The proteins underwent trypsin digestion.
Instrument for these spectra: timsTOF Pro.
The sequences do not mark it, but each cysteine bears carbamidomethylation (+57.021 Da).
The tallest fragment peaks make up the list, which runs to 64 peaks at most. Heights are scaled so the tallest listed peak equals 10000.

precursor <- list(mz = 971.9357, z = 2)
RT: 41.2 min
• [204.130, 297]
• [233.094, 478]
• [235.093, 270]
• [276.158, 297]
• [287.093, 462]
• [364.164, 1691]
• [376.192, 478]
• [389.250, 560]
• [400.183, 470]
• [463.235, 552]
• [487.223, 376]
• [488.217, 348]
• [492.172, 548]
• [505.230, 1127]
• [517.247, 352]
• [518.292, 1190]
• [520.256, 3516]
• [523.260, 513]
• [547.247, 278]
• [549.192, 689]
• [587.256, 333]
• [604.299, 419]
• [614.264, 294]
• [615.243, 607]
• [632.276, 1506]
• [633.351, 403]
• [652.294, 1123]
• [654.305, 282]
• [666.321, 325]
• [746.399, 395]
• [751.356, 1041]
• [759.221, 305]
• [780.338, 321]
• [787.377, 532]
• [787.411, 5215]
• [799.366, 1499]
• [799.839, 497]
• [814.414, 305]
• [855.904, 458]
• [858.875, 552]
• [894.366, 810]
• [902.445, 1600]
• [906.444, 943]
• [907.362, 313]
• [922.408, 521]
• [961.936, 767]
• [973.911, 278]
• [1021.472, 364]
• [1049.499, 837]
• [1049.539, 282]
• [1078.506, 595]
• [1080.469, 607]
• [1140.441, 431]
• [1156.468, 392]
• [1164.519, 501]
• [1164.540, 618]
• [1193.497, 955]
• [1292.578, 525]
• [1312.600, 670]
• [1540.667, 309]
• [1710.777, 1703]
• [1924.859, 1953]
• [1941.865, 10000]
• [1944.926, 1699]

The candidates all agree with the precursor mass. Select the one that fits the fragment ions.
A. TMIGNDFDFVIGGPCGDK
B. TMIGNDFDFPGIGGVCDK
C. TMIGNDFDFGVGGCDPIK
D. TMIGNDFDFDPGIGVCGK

Selected: D, TMIGNDFDFDPGIGVCGK.

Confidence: near certain, 99%
Peak assignments:
787.411,y8
520.256,y5
1710.777,y16
364.164,y3
902.445,y9
632.276,b6
799.366,y15++
1049.499,y10
894.366,b8
1164.540,y11
615.243,b6-NH3
463.235,y4
492.172,int NDFD
233.094,b2
400.183,int IGND
855.904,y16++
633.351,y6
1156.468,b10
517.247,b5
1540.667,y14
204.130,y2
614.264,b6-H2O